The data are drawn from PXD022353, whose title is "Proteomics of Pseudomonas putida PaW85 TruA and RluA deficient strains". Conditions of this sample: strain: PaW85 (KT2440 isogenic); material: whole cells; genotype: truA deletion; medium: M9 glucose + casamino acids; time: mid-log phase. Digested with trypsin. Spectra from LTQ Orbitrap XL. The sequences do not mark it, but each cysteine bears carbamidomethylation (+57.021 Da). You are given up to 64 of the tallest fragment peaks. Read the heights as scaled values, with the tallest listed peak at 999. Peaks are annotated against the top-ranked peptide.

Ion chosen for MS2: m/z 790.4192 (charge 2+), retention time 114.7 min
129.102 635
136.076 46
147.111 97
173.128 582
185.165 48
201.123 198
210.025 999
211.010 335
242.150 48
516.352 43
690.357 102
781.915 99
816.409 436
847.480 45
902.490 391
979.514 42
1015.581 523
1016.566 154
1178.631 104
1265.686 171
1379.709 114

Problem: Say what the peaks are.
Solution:
y1 +K	147.111
y5	516.352
y8 +EQE	902.490
y9 +I	1015.581
y10 +Y	1178.631
y11 +S	1265.686
y12 +N	1379.709
y12++	690.357
b2 +SL	201.123
y1-H2O	129.102
a2	173.128
precursor-NH3++	781.915
int. GLA	242.150
immonium Y	136.076

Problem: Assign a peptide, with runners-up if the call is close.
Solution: SLNSYIEQEGLAKK 99%

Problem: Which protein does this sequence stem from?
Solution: DNA gyrase subunit B (gyrB, P13364), residues 294 to 307; it is shared, with other genes numbering 2.